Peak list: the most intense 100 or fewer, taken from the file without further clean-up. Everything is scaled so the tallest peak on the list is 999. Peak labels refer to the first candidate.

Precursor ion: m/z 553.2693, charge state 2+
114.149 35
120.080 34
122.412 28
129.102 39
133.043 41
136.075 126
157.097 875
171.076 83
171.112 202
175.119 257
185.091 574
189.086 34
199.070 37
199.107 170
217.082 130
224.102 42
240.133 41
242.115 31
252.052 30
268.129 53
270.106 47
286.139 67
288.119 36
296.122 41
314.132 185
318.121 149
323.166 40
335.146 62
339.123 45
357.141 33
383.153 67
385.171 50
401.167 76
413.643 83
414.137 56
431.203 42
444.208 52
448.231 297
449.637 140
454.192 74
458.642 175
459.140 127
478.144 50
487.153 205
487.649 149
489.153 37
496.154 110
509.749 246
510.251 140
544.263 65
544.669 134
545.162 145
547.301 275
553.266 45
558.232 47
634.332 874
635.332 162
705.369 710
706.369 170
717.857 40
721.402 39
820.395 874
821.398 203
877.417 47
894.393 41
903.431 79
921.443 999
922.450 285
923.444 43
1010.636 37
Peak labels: 921.44 is y8, 157.10 is a2, 820.40 is y7, 634.33 is y5, 705.37 is y6, 185.09 is b2, 448.23 is y3, 922.45 is y8 13C, 547.30 is y4, 175.12 is y1, 509.75 is y9 2+, 821.40 is y7 13C, 171.11 is PT-CO internal, 314.13 is PTD internal, 706.37 is y6 13C, 199.11 is PT internal, 635.33 is y5 13C, 318.12 is y2-NH3, 510.25 is y9 2+ 13C, 217.08 is TD internal, 903.43 is y8-H2O, 401.17 is b4, 454.19 is b5-H2O, 383.15 is b4-H2O, 286.14 is b3, 544.26 is precursor-H2O 2+, 335.15 is y2, 268.13 is b3-H2O, 385.17 is PTDA internal, 270.11 is TDA-H2O internal, 553.27 is precursor 2+, 431.20 is y3-NH3, 133.04 is imm. C(cam), 296.12 is PTD-H2O internal, 199.07 is TD-H2O internal, 288.12 is TDA internal, 189.09 is TD-CO internal
Proposed peptide: SPTDASVIC[Carbamidomethyl]R (99%)
Modifications: carbamidomethylation on C9
Molecular formula: C44H76N14O17S
Monoisotopic mass: 1104.5234 Da
Precursor error: +0.6 ppm
Matched intensity: 79%
Backbone bonds with an ion: 9 of 9
Measured neutral mass: 1104.524 Da

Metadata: The sample originates from Homo sapiens. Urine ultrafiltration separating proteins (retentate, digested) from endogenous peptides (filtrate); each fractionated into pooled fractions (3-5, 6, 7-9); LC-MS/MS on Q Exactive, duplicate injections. Sample details: material: urine; clinical group: healthy; extract: protein fraction (ultrafiltration retentate, digested); fraction: fraction 3-5; method: LC-MS/MS, Q Exactive. How were the ions fragmented? By HCD.